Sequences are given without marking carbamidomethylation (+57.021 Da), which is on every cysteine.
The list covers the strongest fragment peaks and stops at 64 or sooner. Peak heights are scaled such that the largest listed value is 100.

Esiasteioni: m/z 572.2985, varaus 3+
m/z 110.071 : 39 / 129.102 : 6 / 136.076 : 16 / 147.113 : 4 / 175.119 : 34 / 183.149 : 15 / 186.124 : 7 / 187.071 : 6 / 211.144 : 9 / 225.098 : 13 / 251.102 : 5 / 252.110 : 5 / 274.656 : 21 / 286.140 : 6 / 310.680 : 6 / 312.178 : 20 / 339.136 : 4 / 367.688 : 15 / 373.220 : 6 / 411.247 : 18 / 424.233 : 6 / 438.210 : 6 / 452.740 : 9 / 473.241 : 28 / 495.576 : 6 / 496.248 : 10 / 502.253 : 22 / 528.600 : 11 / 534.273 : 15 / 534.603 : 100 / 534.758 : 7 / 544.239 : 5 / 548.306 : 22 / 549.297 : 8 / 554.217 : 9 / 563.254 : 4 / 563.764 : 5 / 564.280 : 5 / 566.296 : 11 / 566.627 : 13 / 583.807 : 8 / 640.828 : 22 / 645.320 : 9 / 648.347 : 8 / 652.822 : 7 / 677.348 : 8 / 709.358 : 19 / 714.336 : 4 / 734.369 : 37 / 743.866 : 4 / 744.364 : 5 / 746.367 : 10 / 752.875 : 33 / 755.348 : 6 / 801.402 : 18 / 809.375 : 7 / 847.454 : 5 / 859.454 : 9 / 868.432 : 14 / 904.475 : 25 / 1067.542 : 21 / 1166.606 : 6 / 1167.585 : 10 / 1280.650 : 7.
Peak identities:
175.119: y1+ +R
312.178: y2+ +H
411.247: y3+ +V
548.306: y4+ +H
274.656: y4++
677.348: y5+ +E
734.369: y6+ +G
367.688: y6++
847.454: y7+ +L
424.233: y7++
904.475: y8+ +G
452.740: y8++
1067.542: y9+ +Y
534.273: y9++
1166.606: y10+ +V
583.807: y10++
1280.650: y11+ +N
640.828: y11++
709.358: y12++ +H
473.241: y12+++
752.875: y13++ +S
502.253: y13+++
801.402: y14++ +P
534.603: y14+++
211.144: b2+ +LP
648.347: b6+
868.432: b8+ +YG
1167.585: b11+ +LGE
652.822: b12++ +H
743.866: y13-H2O++
744.364: y13-NH3++
183.149: a2+
566.296: precursor-H2O+++
566.627: precursor-NH3+++
187.071: internal GE
225.098: internal SH
252.110: internal HN
438.210: internal SHNV
110.071: imm(H)
136.076: imm(Y)
Proposed sequence: LPSHNVYGLGEHVHR
ID confidence: 99%
Close rivals: nothing close
PTMs: none
Chemical formula: C76H115N25O21
Mass error: +2.2 ppm
Intensity explained: 82%
Backbone bonds with an ion: 14 of 14
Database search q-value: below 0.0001
Observed mass: 1713.874 Da
Stretches of unproven order: none

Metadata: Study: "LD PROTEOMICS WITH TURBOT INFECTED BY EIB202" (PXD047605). Taxonomy: Scophthalmus maximus. Experimental condition: material: liver lipid droplets; time: 48 hours post-injection; treatment: PBS injection (control). Cleaved with trypsin. Mass spectrometer Q Exactive HF, fragmentation HCD.